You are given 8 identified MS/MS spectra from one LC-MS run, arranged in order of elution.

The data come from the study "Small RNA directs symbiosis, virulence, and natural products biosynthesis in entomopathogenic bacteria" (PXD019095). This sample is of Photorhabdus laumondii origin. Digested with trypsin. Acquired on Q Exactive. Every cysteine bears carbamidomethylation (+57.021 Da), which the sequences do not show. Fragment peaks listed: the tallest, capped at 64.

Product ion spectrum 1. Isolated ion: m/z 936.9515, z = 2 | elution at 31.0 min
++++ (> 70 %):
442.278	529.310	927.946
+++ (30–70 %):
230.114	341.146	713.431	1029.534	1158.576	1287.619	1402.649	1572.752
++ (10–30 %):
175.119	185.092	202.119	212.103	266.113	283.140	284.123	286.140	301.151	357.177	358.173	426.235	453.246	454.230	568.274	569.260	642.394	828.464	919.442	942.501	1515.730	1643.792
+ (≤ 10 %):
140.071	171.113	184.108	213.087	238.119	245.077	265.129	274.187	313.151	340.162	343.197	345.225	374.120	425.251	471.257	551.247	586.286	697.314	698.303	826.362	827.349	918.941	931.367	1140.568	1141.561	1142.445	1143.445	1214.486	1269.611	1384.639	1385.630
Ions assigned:
- y1 +R, 175.119
- y2 +V, 274.187
- y3 +A, 345.225
- y4 +P, 442.278
- y5 +S, 529.310
- y6 +L, 642.394
- y7 +A, 713.431
- y8 +D, 828.464
- y9 +N, 942.501
- y10 +S, 1029.534
- y11 +E, 1158.576
- y12 +E, 1287.619
- y13 +D, 1402.649
- y14 +L, 1515.730
- y15 +G, 1572.752
- y16 +A, 1643.792
- b2 +QT, 230.114
- b3 +A, 301.151
- b4 +G, 358.173
- b5 +L, 471.257
- b6 +D, 586.286
- y4-NH3, 425.251
- y11-H2O, 1140.568
- y12-H2O, 1269.611
- y13-H2O, 1384.639
- y13-NH3, 1385.630
- b2-H2O, 212.103
- b2-NH3, 213.087
- b3-H2O, 283.140
- b3-NH3, 284.123
- b4-H2O, 340.162
- b4-NH3, 341.146
- b5-H2O, 453.246
- b5-NH3, 454.230
- b6-H2O, 568.274
- b6-NH3, 569.260
- b7-H2O, 697.314
- b7-NH3, 698.303
- b8-H2O, 826.362
- b8-NH3, 827.349
- b11-NH3, 1143.445
- b12-NH3, 1214.486
- a2, 202.119
- precursor-H2O^2, 927.946
- internal-GL, 171.113
- internal-SP, 185.092
- internal-DE, 245.077
- internal-GLD, 286.140
- internal-TAGL, 343.197
- internal-AGLD, 357.177
- internal-DEE, 374.120
- y11-H2O 13C, 1141.561
Rank 1: QTAGLDEESNDALSPAVR (99%)
Modified residues: none | Protein: Dihydrolipoyllysine-residue succinyltransferase component of 2-oxoglutarate dehydrogenase complex (odhB, A0A6L9JJH7)

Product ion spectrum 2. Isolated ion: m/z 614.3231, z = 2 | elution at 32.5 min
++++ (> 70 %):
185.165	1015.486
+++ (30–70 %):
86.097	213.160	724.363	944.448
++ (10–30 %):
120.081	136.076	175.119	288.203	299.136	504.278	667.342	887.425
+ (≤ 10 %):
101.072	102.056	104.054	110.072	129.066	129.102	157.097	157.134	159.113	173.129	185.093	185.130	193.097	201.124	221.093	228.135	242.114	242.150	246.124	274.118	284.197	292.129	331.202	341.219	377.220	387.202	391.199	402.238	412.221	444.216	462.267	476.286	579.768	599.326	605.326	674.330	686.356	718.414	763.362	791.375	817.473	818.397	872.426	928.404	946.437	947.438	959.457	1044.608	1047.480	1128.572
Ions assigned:
- y1 +R, 175.119
- y2 +I, 288.203
- y5 +YSE, 667.342
- y7 +YG, 887.425
- y7^2, 444.216
- y8 +G, 944.448
- y9 +A, 1015.486
- y10 +L, 1128.572
- b2 +VL, 213.160
- b3 +A, 284.197
- b4 +G, 341.219
- b5 +Y, 504.278
- b7 +GY, 724.363
- a2, 185.165
- a5, 476.286
- internal-AG-CO, 101.072
- internal-AG, 129.066
- internal-LA-CO, 157.134
- internal-LA, 185.130
- internal-GY-CO, 193.097
- internal-GY, 221.093
- internal-LAG, 242.150
- internal-AGY, 292.129
- immonium L/I, 86.097
- immonium E, 102.056
- immonium Y, 136.076
Rank 1: VLAGYGYSEIR (99%)
Modified residues: none | Protein: Histidine--tRNA ligase (hisS, Q7N705)

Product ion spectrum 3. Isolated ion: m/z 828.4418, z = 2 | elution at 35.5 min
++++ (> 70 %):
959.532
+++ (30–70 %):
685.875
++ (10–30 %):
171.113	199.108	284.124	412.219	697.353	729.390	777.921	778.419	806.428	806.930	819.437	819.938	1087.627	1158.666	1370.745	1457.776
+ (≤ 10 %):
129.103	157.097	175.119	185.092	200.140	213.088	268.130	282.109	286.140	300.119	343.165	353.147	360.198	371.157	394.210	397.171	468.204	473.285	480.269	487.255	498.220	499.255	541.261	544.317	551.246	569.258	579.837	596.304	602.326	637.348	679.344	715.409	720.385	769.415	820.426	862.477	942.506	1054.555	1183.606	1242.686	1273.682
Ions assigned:
- y1 +R, 175.119
- y3 +GQ, 360.198
- y4 +I, 473.285
- y5 +E, 602.326
- y6 +I, 715.409
- y7 +F, 862.477
- y8 +P, 959.532
- y8^2, 480.269
- y9 +K, 1087.627
- y9^2, 544.317
- y10 +A, 1158.666
- y10^2, 579.837
- y11 +D, 1273.682
- y11^2, 637.348
- y12 +P, 1370.745
- y12^2, 685.875
- y13 +S, 1457.776
- y13^2, 729.390
- y14^2 +P, 777.921
- b2 +TP, 199.108
- b3 +S, 286.140
- b5 +PD, 498.220
- b6 +A, 569.258
- b7 +K, 697.353
- b10 +PFI, 1054.555
- b11 +E, 1183.606
- y8-NH3, 942.506
- y13-H2O^2, 720.385
- b3-H2O, 268.130
- b6-H2O, 551.246
- b7-H2O, 679.344
- a2, 171.113
- a6, 541.261
- precursor-H2O^2, 819.437
- internal-PS-CO, 157.097
- internal-PS, 185.092
- internal-AK, 200.140
- internal-PD, 213.088
- internal-SPD-H2O, 282.109
- internal-PDA, 284.124
- internal-SPD, 300.119
- internal-SPDA, 371.157
- internal-PSPD, 397.171
- internal-PDAK, 412.219
- internal-PSPDA, 468.204
- internal-PFIE, 487.255
- internal-PSPDAK, 596.304
- y14^2 13C, 778.419
- precursor-H2O^2 13C, 819.938
- precursor-H2O^2 13C2, 820.426
Rank 1: TPSPDAKPFIEIGQR (99%)
Modified residues: none | Protein: Biotin carboxyl carrier protein of acetyl-CoA carboxylase (accB, A0A6L9JU80)

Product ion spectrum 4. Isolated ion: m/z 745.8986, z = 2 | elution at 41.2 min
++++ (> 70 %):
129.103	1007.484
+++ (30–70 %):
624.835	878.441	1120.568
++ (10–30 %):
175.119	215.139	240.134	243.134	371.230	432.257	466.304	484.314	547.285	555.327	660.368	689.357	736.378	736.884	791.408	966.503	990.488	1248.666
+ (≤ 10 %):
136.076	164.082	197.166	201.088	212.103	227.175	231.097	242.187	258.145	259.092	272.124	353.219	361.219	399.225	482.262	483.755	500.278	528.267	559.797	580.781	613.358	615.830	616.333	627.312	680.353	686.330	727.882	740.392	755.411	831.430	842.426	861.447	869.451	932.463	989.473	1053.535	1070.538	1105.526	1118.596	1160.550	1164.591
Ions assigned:
- y1 +R, 175.119
- y3 +SV, 361.219
- y4 +A, 432.257
- y5 +D, 547.285
- y6 +L, 660.368
- y7 +M, 791.408
- y8 +S, 878.441
- y9 +E, 1007.484
- y10 +L, 1120.568
- y11 +K, 1248.666
- y11^2, 624.835
- y12^2 +E, 689.357
- b2 +IE, 243.134
- b3 +K, 371.230
- b4 +L, 484.314
- b5 +E, 613.358
- b7 +SM, 831.430
- y9-H2O, 989.473
- y11-H2O^2, 615.830
- y12-H2O^2, 680.353
- b3-H2O, 353.219
- b4-H2O, 466.304
- a2, 215.139
- internal-EK-H2O, 240.134
- internal-KL, 242.187
- internal-EK, 258.145
- internal-EKLE, 500.278
Rank 1: IEKLESMLDASVR (99%)
Modified residues: none | Protein: Uncharacterized protein (GPY51_05945, A0A6L9JHU2)

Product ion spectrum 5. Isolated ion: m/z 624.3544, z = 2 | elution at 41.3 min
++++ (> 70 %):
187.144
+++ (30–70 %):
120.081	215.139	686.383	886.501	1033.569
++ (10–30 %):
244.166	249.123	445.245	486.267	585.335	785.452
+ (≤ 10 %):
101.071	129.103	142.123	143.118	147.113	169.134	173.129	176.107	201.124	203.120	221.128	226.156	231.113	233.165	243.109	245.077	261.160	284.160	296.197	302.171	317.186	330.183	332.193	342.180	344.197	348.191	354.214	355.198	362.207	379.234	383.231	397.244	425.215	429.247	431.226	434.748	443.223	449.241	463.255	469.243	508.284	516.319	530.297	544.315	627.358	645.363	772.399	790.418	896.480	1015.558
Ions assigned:
- y1 +K, 147.113
- y2 +P, 244.166
- y4 +GQ, 429.247
- y5 +G, 486.267
- y6 +V, 585.335
- y7 +T, 686.383
- y8 +V, 785.452
- y9 +T, 886.501
- y10 +F, 1033.569
- b2 +TL, 215.139
- b3 +F, 362.207
- b4 +T, 463.255
- y1-H2O, 129.103
- y2-H2O, 226.156
- y3-H2O, 354.214
- y3-NH3, 355.198
- y5-NH3, 469.243
- y9-H2O^2, 434.748
- y10-H2O, 1015.558
- y10-H2O^2, 508.284
- b3-H2O, 344.197
- b4-H2O, 445.245
- b5-H2O, 544.315
- b6-H2O, 645.363
- a2, 187.144
- internal-TV-CO, 173.129
- internal-TV, 201.124
- internal-FT-CO, 221.128
- internal-FT-H2O, 231.113
- internal-LF-CO, 233.165
- internal-GGQ, 243.109
- internal-FT, 249.123
- internal-LF, 261.160
- internal-TVT-H2O, 284.160
- internal-TVT, 302.171
- internal-FTV-H2O, 330.183
- internal-VGGQ, 342.180
- internal-FTV, 348.191
- internal-FTVT, 449.241
- immonium Q, 101.071
- immonium F, 120.081
Rank 1: TLFTVTVGGQPK (99%)
Modified residues: none | Protein: Succinylornithine transaminase (astC, Q7N2G7)

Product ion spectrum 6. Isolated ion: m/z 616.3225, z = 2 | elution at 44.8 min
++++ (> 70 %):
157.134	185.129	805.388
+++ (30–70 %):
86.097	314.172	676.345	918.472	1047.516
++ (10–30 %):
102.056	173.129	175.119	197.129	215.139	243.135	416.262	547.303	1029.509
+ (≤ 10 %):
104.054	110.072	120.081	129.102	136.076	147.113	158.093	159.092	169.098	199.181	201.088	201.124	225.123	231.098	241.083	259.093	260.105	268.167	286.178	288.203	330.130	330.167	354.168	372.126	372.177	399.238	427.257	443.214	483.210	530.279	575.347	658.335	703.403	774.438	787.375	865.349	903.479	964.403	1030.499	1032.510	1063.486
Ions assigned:
- y1 +R, 175.119
- y2 +L, 288.203
- y3 +Q, 416.262
- y4 +M, 547.303
- y5 +E, 676.345
- y6 +E, 805.388
- y7 +I, 918.472
- y8 +E, 1047.516
- b2 +AL, 185.129
- b3 +E, 314.172
- b4 +I, 427.257
- y1-NH3, 158.093
- y3-NH3, 399.238
- y4-NH3, 530.279
- y5-H2O, 658.335
- y6-H2O, 787.375
- y8-H2O, 1029.509
- y8-NH3, 1030.499
- a2, 157.134
- a3, 286.178
- internal-LE-CO, 215.139
- internal-LE-H2O, 225.123
- internal-EE-CO, 231.098
- internal-EE-H2O, 241.083
- internal-LE, 243.135
- internal-EE, 259.093
- internal-MQ, 260.105
- internal-EIE-H2O, 354.168
- internal-EIE, 372.177
- immonium L/I, 86.097
- immonium E, 102.056
- immonium M, 104.054
Rank 1: ALEIEEMQLR (99%)
Modified residues: none | Protein: DNA-directed RNA polymerase subunit beta (rpoB, Q7N9A4)

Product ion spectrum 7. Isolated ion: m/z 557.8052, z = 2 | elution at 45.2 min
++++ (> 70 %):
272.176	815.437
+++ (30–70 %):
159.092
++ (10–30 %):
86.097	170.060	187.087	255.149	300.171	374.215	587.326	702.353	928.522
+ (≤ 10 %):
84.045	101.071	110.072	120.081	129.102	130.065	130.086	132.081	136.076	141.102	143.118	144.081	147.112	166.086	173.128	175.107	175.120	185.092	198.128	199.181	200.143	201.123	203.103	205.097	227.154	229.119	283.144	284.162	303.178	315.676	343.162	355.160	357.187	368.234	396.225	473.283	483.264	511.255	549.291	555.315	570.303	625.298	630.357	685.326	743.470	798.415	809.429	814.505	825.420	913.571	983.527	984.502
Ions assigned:
- y1 +R, 175.120
- y3 +GA, 303.178
- y4 +A, 374.215
- y5 +V, 473.283
- y6 +N, 587.326
- y7 +D, 702.353
- y8 +L, 815.437
- y9 +I, 928.522
- b2 +WI, 300.171
- y4-NH3, 357.187
- y6-NH3, 570.303
- y7-NH3, 685.326
- y8-NH3, 798.415
- b5-NH3, 625.298
- a2, 272.176
- precursor-NH3^2, 549.291
- internal-LD-CO, 201.123
- internal-LD, 229.119
- internal-LDN, 343.162
- immonium L/I, 86.097
- immonium W, 159.092
Rank 1: WILDNVAGAR (99%)
Modified residues: none | Protein: Glycerol kinase (glpK, Q7MYB6)

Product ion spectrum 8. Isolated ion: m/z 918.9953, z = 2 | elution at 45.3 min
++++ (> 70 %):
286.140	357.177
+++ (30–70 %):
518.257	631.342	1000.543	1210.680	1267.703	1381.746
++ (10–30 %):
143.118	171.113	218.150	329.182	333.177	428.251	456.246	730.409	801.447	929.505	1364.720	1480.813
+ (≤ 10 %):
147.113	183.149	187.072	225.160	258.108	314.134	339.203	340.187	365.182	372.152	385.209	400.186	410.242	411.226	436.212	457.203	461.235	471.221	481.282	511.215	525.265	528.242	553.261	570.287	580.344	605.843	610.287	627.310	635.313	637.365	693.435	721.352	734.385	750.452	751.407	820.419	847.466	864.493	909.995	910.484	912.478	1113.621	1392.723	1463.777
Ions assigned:
- y1 +K, 147.113
- y2 +A, 218.150
- y3 +D, 333.177
- y4 +Q, 461.235
- y5 +G, 518.257
- y6 +I, 631.342
- y7 +V, 730.409
- y8 +A, 801.447
- y9 +Q, 929.505
- y10 +A, 1000.543
- y11 +I, 1113.621
- y12 +P, 1210.680
- y12^2, 605.843
- y13 +G, 1267.703
- y14 +N, 1381.746
- y15 +V, 1480.813
- b2 +AV, 171.113
- b3 +D, 286.140
- b4 +A, 357.177
- b5 +V, 456.246
- b6 +N, 570.287
- b7 +G, 627.310
- y9-NH3, 912.478
- y14-NH3, 1364.720
- y15-NH3, 1463.777
- b6-NH3, 553.261
- b7-NH3, 610.287
- b9-NH3, 820.419
- a2, 143.118
- a4, 329.182
- a5, 428.251
- precursor-H2O^2, 909.995
- precursor-NH3^2, 910.484
- internal-DA, 187.072
- internal-GPIA, 339.203
- internal-GQDA, 372.152
- internal-VDAV, 385.209
- internal-DAVN, 400.186
- internal-PIAQ, 410.242
- internal-PIAQA, 481.282
- internal-PIAQAV, 580.344
Rank 1: AVDAVNGPIAQAVIGQDAK (99%)
Modified residues: none | Protein: Enolase (eno, Q7N835)